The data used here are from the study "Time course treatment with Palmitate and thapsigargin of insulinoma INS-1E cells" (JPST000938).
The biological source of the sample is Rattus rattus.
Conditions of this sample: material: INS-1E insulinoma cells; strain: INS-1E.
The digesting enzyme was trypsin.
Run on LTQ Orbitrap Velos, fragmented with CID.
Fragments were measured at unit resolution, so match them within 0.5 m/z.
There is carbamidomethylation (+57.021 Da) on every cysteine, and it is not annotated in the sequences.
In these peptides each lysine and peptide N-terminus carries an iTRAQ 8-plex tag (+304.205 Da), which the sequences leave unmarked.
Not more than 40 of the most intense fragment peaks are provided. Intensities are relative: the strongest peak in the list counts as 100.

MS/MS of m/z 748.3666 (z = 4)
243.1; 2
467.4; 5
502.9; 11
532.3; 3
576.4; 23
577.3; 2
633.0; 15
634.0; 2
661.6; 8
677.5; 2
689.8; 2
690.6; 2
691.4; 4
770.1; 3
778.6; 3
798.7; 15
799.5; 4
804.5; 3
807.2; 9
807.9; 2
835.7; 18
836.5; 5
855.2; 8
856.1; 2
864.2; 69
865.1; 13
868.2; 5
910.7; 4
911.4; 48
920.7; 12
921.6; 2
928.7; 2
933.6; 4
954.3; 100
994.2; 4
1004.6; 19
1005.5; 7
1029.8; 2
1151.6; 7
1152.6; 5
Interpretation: AADELEAFLGGGAPGSRHPAGGDYEEL
Estimated confidence: strong, 90%
Theoretical neutral mass: 2989.4360 Da
Error: +0.4 ppm
Explained intensity: 72%
Bond coverage: 10 of 26
Source protein: Rab-like protein 6 (Rabl6, A6JT87)
Measured neutral mass: 2989.437 Da
Order taken from the database: A1-E4, A13-E26
Peak assignments: {"b7 2+": 502.9, "y18 3+ or b8 2+": 576.4, "b9 2+": 633.0, "b10 2+": 661.6, "b4": 691.4, "y15 2+": 778.6, "b5": 804.5, "y16 2+": 807.2, "y17 2+": 835.7, "y18-H2O 2+ or y18-NH3 2+": 855.2, "y18 2+": 864.2, "y19 2+": 920.7, "b6": 933.6, "b26 3+": 954.3, "y20 2+": 994.2, "b7": 1004.6, "b7 13C": 1005.5, "b8": 1151.6, "b8 13C": 1152.6}